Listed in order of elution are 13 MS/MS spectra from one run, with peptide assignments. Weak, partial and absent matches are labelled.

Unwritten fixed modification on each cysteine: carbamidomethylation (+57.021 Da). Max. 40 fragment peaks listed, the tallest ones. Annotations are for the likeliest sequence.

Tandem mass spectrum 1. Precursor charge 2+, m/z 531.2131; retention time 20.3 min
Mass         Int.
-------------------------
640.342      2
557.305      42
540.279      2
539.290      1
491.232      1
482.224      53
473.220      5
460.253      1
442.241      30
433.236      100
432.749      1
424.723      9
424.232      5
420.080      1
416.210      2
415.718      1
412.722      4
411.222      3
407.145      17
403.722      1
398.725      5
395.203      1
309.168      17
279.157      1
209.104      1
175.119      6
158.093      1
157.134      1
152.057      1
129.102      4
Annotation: 175.119 -> y1, 460.253 -> y4, 557.305 -> y5, 279.157 -> y5^2+, 158.093 -> y1-NH3, 442.241 -> y4-H2O, 539.290 -> y5-H2O, 540.279 -> y5-NH3, 640.342 -> y6-H3PO4, 398.725 -> y7-H3PO4^2+, 407.145 -> b3-H3PO4, 482.224 -> prec-H3PO4^2+
Peptide call: S[+79.9663]RT[+79.9663]PPTSR (very likely, 95%)
PTMs: phosphorylation on S1 and phosphorylation on T3
Chemical formula: C36H66N14O19P2
Protein's organism: Homo sapiens

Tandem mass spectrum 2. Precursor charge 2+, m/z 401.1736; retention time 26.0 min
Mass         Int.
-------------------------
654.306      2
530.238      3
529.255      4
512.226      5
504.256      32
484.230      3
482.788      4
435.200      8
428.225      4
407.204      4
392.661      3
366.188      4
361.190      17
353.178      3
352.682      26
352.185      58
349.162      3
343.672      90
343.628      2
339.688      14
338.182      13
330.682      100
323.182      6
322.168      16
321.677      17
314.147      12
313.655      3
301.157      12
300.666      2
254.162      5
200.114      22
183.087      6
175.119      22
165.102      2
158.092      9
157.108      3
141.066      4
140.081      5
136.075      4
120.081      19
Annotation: no assignments
Peptide call: unknown

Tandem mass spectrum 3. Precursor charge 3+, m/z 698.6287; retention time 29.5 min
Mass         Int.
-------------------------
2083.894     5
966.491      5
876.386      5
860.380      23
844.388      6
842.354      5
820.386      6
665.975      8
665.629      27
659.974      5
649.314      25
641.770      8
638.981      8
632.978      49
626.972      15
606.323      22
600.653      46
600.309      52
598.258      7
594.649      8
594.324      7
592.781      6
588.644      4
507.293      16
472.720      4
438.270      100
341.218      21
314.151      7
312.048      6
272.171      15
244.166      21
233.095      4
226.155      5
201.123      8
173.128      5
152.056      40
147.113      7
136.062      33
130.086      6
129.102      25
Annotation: 147.113 -> y1, 244.166 -> y2, 129.102 -> y1-H2O, 130.086 -> y1-NH3, 226.155 -> y2-H2O, 600.309 -> y5-H3PO4, 665.975 -> prec-H3PO4^3+
Peptide call: VFIWTCDDASSNTWS[+79.9663]PK (toss-up, 50%); else VFIWTCDDASSNT[+79.9663]WSPK (long shot, 5%)
The fragments leave the site open.

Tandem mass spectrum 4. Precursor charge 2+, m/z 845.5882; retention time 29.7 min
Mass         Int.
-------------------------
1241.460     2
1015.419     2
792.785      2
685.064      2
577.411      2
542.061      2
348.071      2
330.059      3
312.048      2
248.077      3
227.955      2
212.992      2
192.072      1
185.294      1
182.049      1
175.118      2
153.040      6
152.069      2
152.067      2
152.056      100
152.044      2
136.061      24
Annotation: no assignments
Peptide call: no confident match

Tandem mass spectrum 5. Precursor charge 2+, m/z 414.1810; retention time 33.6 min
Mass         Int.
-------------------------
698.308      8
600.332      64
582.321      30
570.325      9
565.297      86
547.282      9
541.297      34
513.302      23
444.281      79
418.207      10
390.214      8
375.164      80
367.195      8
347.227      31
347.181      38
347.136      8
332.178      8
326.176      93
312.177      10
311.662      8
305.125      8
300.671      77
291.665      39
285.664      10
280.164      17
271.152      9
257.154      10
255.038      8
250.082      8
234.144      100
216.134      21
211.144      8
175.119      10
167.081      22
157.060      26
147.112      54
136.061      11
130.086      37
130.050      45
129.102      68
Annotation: 147.112 -> y1, 234.144 -> y2, 347.227 -> y3, 444.281 -> y4, 698.308 -> y6, 130.050 -> b1, 129.102 -> y1-H2O, 130.086 -> y1-NH3, 216.134 -> y2-H2O, 513.302 -> y5-H3PO4, 257.154 -> y5-H3PO4^2+, 600.332 -> y6-H3PO4, 300.671 -> y6-H3PO4^2+, 211.144 -> int(PL), 255.038 -> int(SS[+79.9663])
Peptide call: [+42.0106]-SSS[+79.9663]PLSK (very likely, 95%)
PTMs: acetylation on the N-terminus and phosphorylation on S3
Chemical formula: C31H55N8O16P

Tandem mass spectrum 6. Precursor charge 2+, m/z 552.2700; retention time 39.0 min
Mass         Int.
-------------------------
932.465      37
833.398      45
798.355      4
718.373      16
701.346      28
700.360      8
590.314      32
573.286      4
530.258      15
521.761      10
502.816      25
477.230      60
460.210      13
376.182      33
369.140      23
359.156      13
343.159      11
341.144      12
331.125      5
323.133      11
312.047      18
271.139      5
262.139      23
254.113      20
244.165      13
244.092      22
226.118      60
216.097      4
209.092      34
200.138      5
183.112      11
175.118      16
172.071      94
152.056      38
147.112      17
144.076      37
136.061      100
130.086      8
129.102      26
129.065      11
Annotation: no assignments
Peptide call: unknown

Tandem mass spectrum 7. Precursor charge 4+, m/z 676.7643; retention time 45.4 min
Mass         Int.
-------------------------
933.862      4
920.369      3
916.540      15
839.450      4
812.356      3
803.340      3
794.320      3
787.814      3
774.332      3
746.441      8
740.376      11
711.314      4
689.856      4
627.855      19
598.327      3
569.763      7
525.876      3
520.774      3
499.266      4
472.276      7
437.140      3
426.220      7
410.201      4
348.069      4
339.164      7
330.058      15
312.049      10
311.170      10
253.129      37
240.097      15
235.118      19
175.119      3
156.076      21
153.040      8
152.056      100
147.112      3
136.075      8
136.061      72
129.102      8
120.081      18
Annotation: 156.076 -> y1, 253.129 -> y2, 499.266 -> y4, 598.327 -> y5, 235.118 -> y2-H2O, 437.140 -> b4-H3PO4, 120.081 -> F immonium, 136.075 -> Y immonium
Peptide call: T[+79.9663]SVS[+79.9663]RPCSCTHEHDYEVVFPH (long shot, 15%); else T[+79.9663]S[+79.9663]VSRPCSCTHEHDYEVVFPH (long shot, 15%); else TS[+79.9663]VS[+79.9663]RPCSCTHEHDYEVVFPH (long shot, 10%); else TS[+79.9663]VSRPCS[+79.9663]CTHEHDYEVVFPH (long shot, 5%)
The fragments leave the site open.

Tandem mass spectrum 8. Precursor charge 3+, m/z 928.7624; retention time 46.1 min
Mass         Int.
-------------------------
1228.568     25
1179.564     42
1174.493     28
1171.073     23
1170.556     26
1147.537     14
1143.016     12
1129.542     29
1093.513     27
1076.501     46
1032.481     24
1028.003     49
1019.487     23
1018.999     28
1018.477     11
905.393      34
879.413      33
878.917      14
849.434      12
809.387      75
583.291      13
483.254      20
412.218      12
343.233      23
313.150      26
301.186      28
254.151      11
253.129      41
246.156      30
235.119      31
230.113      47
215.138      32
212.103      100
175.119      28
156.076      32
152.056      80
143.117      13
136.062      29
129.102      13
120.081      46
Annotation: 175.119 -> y1, 246.156 -> y2, 583.291 -> y5, 809.387 -> y7, 1174.493 -> y10, 1228.568 -> y23^2+, 230.113 -> b3, 1076.501 -> y10-H3PO4, 1147.537 -> y11-H3PO4, 878.917 -> y17-H3PO4^2+, 1028.003 -> y20-H3PO4^2+, 1093.513 -> y21-H3PO4^2+, 1179.564 -> y23-H3PO4^2+, 212.103 -> b3-H2O, 412.218 -> b5-H2O, 483.254 -> b6-H2O
Peptide call: ASAVTAMGQLSSQGLHAPTS[+79.9663]PEHAEAR (very likely, 85%); else ASAVTAMGQLSSQGLHAPT[+79.9663]SPEHAEAR (long shot, 5%)
The fragments leave the site open.
PTMs: phosphorylation on S20
Chemical formula: C112H183N36O43PS
Protein's organism: Homo sapiens

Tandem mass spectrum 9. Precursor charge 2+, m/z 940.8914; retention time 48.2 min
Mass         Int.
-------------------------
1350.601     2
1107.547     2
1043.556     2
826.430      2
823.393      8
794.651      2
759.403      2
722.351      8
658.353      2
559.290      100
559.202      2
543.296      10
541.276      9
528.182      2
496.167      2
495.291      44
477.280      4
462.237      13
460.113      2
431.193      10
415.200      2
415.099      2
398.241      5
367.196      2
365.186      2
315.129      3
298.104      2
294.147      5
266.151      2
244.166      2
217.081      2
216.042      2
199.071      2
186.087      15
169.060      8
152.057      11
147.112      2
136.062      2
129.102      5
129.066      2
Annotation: 147.112 -> y1, 294.147 -> y2, 365.186 -> y3, 462.237 -> y4, 559.290 -> y5, 722.351 -> y6, 823.393 -> y7, 1107.547 -> y10, 186.087 -> b2, 315.129 -> b3, 129.102 -> y1-H2O, 398.241 -> y4-CH4SO, 495.291 -> y5-CH4SO, 658.353 -> y6-CH4SO, 759.403 -> y7-CH4SO, 1043.556 -> y10-CH4SO, 169.060 -> b2-NH3, 298.104 -> b3-NH3, 266.151 -> int(PPA), 460.113 -> int(S[+79.9663]EY)
Peptide call: GQES[+79.9663]EYGNITYPPAM[+15.9949]K (likely, 75%); else GQESEY[+79.9663]GNITYPPAM[+15.9949]K (long shot, 25%)
The fragments leave the site open.
Protein's organism: Homo sapiens

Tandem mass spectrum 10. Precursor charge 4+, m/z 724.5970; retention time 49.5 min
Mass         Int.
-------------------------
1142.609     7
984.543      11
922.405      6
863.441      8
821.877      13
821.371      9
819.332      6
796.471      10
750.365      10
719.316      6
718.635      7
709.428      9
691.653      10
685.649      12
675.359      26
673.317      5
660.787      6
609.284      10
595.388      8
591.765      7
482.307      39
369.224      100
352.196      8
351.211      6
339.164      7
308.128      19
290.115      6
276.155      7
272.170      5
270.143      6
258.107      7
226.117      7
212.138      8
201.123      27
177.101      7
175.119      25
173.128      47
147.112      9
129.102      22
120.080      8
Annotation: 175.119 -> y1, 272.170 -> y2, 369.224 -> y3, 482.307 -> y4, 595.388 -> y5, 709.428 -> y6, 796.471 -> y7, 984.543 -> y9, 1142.609 -> y11, 201.123 -> b2, 351.211 -> y3-H2O, 352.196 -> y3-NH3, 270.143 -> b3-H2O, 819.332 -> b8-H3PO4, 173.128 -> a2
Peptide call: TVSS[+79.9663]PPTS[+79.9663]PRPGSAATVSASTSNIIPPR (long shot, 30%); else TVS[+79.9663]SPPTS[+79.9663]PRPGSAATVSASTSNIIPPR (long shot, 15%); else TVS[+79.9663]S[+79.9663]PPTSPRPGSAATVSASTSNIIPPR (long shot, 10%); else TVSS[+79.9663]PPTSPRPGS[+79.9663]AATVSASTSNIIPPR (long shot, 5%)
The fragments leave the site open.

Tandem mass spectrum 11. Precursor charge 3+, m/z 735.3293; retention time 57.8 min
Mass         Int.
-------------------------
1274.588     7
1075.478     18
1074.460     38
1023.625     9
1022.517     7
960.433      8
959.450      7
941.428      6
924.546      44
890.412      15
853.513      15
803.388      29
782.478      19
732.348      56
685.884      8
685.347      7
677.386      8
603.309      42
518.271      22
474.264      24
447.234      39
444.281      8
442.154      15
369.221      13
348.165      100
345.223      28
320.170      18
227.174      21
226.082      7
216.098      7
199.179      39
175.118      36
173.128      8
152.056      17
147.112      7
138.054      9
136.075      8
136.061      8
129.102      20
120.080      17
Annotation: 175.118 -> y1, 345.223 -> y3, 474.264 -> y4, 603.309 -> y5, 732.348 -> y6, 803.388 -> y7, 890.412 -> y8, 227.174 -> b2, 685.347 -> b6, 1074.460 -> y10-H3PO4, 1274.588 -> y12-H3PO4, 199.179 -> a2, 216.098 -> int(QS), 120.080 -> F immonium
Peptide call: ILQSQDFSLDS[+79.9663]SAEEEGLR (very likely, 95%)
PTMs: phosphorylation on S11
Chemical formula: C89H143N24O39P
Protein's organism: Homo sapiens

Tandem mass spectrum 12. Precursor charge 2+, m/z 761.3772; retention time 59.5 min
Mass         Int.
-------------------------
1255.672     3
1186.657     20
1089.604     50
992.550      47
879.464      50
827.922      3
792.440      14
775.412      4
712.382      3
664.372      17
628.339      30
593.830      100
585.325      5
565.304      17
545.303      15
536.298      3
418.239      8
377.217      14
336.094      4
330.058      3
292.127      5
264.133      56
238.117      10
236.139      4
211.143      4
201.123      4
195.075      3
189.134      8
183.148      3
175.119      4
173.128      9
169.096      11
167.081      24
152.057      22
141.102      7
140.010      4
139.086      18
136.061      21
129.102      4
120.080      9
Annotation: no assignments
Peptide call: no confident match

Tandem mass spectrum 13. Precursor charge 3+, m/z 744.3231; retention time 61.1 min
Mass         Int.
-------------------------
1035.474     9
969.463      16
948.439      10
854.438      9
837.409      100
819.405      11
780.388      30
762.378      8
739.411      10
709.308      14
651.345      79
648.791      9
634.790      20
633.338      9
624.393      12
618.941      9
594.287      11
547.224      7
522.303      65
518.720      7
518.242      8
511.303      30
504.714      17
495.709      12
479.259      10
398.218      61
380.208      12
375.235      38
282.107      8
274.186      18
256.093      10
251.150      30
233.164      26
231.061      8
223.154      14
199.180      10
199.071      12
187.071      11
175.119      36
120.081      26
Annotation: no assignments
Peptide call: none found

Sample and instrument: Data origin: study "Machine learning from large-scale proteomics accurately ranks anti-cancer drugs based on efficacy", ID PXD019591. The sample material stems from Homo sapiens. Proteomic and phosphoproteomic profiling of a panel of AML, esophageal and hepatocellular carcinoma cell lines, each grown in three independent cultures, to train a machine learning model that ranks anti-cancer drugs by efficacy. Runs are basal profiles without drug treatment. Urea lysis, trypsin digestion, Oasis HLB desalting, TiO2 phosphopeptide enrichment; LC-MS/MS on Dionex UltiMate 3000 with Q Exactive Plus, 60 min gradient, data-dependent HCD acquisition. Conditions of this sample: material: cancer cell line. Proteolysis was carried out with trypsin. Instrument and fragmentation method: Q Exactive Plus, HCD.